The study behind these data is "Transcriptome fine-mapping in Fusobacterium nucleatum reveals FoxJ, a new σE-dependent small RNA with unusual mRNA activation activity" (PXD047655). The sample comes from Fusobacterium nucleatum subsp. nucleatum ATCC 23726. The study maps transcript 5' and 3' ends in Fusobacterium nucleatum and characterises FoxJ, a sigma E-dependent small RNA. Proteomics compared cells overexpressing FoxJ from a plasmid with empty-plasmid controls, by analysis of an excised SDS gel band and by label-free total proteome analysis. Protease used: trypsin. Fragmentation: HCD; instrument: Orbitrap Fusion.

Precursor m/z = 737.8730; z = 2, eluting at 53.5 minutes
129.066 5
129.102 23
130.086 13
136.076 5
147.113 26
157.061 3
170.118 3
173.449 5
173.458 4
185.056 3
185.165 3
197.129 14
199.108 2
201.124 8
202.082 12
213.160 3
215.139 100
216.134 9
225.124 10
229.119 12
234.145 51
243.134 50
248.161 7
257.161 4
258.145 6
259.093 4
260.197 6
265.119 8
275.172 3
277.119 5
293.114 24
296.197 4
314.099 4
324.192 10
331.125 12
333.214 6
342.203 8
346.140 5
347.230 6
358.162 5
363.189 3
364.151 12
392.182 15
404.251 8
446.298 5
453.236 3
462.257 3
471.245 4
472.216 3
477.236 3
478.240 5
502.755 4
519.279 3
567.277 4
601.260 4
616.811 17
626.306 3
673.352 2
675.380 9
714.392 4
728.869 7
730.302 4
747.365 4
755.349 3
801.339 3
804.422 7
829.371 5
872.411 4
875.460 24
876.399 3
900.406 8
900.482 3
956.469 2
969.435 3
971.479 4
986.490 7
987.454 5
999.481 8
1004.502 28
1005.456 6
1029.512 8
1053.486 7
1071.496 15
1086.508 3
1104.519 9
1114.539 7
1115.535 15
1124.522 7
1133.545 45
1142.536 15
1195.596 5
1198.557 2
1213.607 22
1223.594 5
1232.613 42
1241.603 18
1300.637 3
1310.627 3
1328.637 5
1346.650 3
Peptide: EIVEEAERDAVSK - 99%
Molecular formula: C61H103N17O25
Precursor error: +0.2 ppm
Share of listed intensity explained: 70%
Backbone bonds with an ion: 12 of 12
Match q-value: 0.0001
From protein: Ribonuclease Y (rny, Q8RHT2)
Protein positions: 37-49
Organism: Fusobacterium nucleatum
Observed mass: 1473.731 Da
Order not shown by the fragments: none
Annotation: 215.139 a2; 234.145 y2; 243.134 b2; 1133.545 y10; 1232.613 y11; 1004.502 y9; 147.113 y1; 875.460 y8; 129.102 y1-H2O; 1213.607 a11; 1241.603 b11; 616.811 y11^2; 1142.536 b10; 1115.535 y10-H2O; 1071.496 b9; 130.086 y1-NH3; 229.119 internal-VE; 225.124 b2-H2O; 324.192 b3-H2O; 216.134 y2-H2O; 675.380 y6; 404.251 y4; 201.124 internal-VE-CO; 342.203 b3; 728.869 precursor-H2O^2; 804.422 y7; 986.490 y9-H2O; 1124.522 b10-H2O; 1114.539 a10; 1053.486 b9-H2O; 258.145 internal-AVS; 333.214 y3; 1328.637 b12; 1223.594 b11-H2O; 358.162 internal-VEE; 471.245 b4; 259.093 internal-EE; 502.755 y9^2; 567.277 y10^2; 472.216 internal-AERD; 185.165 internal-IV-CO; 1310.627 b12-H2O; 213.160 internal-IV; 453.236 b4-H2O; 1300.637 a12; 519.279 y5; 673.352 y12^2; 956.469 b8
Further peaks fit a co-eluting peptide: SNEIEWARPDQK (2+), giving 202.082 b2; 275.172 y2; 331.125 b3; 714.392 y6; 1029.512 y8; 1198.557 b10